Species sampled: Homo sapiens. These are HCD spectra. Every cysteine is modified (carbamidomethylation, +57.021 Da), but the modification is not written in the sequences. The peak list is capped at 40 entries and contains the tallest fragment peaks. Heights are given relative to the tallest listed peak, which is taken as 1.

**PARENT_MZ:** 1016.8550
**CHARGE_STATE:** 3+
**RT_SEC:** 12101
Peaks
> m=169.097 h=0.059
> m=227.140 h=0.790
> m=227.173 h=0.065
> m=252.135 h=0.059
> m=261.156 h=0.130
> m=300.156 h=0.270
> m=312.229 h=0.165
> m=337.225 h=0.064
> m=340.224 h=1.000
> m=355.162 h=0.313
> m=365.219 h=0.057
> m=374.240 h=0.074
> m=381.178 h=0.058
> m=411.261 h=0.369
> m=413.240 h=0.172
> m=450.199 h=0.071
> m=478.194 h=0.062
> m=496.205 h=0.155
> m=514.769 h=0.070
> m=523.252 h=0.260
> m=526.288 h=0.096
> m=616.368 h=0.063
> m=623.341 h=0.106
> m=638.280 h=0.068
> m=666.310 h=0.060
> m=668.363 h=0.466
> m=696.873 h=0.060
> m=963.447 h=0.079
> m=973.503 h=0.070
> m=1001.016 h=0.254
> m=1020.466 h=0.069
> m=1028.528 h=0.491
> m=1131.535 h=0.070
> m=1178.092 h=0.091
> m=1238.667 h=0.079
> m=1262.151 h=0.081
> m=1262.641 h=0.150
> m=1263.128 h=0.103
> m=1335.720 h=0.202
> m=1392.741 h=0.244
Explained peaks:
169.097: internal-PA
227.140: b2+
252.135: internal-PGP
261.156: y2+
300.156: internal-LAD
312.229: a3+
340.224: b3+
355.162: internal-ADPA
365.219: internal-IGPP
374.240: y3+
381.178: internal-DPAP
411.261: b4+
413.240: internal-LLAD
496.205: internal-PGPED
514.769: y9++
523.252: internal-PAPAAD
526.288: b5+
616.368: y5+
623.341: b6+
668.363: y12++
696.873: y13++
1001.016: y19++
1028.528: y9+
1178.092: y23++
1238.667: y11+
1335.720: y12+
1392.741: y13+
First choice: (+42.01)-ALLADPAPAADPGPEDIGPPIPEADELLNK
How sure: probable, 90%
Other possibilities: nothing close
Modifications: acetylation on the N-terminus
Chemical formula: C136H214N32O47
Calculated monoisotopic mass: 3047.5339 Da
Error: +3.0 ppm
Intensity explained: 86%
Cleavages seen: 14 of 29
Organism: Homo sapiens
Neutral mass: 3047.543 Da
Order not fixed by the main ion series: A1-L2, P8-D11, P12-I17, P20-I21, P22-D25, E26-L27, N29-K30